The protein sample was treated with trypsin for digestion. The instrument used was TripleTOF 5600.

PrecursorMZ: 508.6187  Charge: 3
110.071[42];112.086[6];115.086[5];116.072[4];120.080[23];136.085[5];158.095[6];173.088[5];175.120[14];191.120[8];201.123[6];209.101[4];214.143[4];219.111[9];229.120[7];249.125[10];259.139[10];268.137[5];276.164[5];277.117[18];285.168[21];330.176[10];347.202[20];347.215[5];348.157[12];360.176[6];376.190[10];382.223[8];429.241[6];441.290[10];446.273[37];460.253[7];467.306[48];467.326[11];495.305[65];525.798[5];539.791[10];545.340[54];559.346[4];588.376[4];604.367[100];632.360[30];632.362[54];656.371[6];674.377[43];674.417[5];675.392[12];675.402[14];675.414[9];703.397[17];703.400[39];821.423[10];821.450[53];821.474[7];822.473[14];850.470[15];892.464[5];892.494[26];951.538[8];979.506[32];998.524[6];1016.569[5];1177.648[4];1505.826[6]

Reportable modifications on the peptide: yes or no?
Nope.

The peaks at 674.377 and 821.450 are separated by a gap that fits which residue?
The gap equals 147.073 and corresponds to phenylalanine (F), which has a residue mass of 147.068.

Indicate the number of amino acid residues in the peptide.
Number of residues: 14.

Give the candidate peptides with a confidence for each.
AGRPLHAFEVVATR, confident, 99%

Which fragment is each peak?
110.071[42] Imm-H;112.086[6] Imm-R-NH3;115.086[5] ?;116.072[4] ?;120.080[23] Imm-F;136.085[5] ?;158.095[6] y1-NH3;173.088[5] int. AT;175.120[14] y1;191.120[8] int. AF-CO;201.123[6] int. EV-CO;209.101[4] int. HA;214.143[4] ?;219.111[9] int. AF;229.120[7] int. EV;249.125[10] int. FE-CO;259.139[10] y2-NH3;268.137[5] b3-NH3;276.164[5] y2;277.117[18] int. FE;285.168[21] b3;330.176[10] y3-NH3;347.202[20] y3;347.215[5] ?;348.157[12] int. AFE;360.176[6] ?;376.190[10] int. FEV;382.223[8] b4;429.241[6] y4-NH3;441.290[10] ?;446.273[37] y4;460.253[7] ?;467.306[48] a5;467.326[11] ?;495.305[65] b5;525.798[5] ?;539.791[10] b10^2+;545.340[54] y5;559.346[4] ?;588.376[4] ?;604.367[100] a6;632.360[30] ?;632.362[54] b6;656.371[6] y6-H2O;674.377[43] y6;674.417[5] ?;675.392[12] y6 M+1;675.402[14] a7;675.414[9] ?;703.397[17] ?;703.400[39] b7;821.423[10] ?;821.450[53] y7;821.474[7] ?;822.473[14] a8;850.470[15] b8;892.464[5] ?;892.494[26] y8;951.538[8] ?;979.506[32] b9;998.524[6] ?;1016.569[5] ?;1177.648[4] b11;1505.826[6] ?

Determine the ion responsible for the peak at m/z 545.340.
m/z 545.340 is y5: the last 5 residues (VVATR), charge 1+.

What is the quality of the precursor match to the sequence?
Computed m/z 508.6196, giving -1.7 ppm error.

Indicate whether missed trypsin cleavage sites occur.
None present.

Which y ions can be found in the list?
y1, y2, y3, y4, y5, y6, y7 and y8.